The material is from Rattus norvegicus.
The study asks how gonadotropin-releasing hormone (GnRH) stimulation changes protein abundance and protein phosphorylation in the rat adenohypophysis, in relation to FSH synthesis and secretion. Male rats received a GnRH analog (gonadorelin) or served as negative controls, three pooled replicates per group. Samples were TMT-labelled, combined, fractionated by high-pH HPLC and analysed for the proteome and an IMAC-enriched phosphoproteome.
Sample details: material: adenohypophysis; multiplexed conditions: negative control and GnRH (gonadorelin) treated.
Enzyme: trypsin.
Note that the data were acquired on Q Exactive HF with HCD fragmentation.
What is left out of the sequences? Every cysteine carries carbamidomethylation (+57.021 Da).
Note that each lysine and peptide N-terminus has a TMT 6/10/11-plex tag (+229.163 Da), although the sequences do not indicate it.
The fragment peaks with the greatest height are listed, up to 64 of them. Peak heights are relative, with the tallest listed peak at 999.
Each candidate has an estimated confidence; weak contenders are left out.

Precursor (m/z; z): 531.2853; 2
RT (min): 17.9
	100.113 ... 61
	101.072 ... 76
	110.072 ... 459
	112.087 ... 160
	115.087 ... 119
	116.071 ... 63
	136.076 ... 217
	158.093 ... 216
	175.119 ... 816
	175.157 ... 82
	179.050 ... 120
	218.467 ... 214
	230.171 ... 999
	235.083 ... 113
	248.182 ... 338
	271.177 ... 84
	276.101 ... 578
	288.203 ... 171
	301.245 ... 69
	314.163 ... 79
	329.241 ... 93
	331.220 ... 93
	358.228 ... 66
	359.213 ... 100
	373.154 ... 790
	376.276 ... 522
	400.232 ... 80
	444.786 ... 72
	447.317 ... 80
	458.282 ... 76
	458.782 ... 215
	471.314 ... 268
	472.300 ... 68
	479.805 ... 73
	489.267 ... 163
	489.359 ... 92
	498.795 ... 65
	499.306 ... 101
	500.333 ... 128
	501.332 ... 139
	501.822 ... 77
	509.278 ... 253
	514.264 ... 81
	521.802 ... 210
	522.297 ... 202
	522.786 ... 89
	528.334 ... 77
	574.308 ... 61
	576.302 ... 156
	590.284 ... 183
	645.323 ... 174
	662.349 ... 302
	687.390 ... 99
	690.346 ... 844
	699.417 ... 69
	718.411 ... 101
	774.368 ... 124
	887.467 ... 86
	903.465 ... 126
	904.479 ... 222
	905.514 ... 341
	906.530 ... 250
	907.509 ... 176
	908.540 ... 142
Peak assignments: 112.087: immonium R-NH3; 158.093: y1-NH3; 175.119: y1; 230.171: cleaved tag; 271.177: y2-NH3; 288.203: y2; 331.220: a1; 359.213: b1; 590.284: b3; 774.368: b5
Leading candidate: ECAPSLR
Chance of being right: 90%
Elemental formula: C41[13C]4H77N12[15N]O14S; Calculated mass: 1060.5538 Da; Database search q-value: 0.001; Observed mass: 1060.556 Da; Stretches of unproven order: C2-A3, P4-S5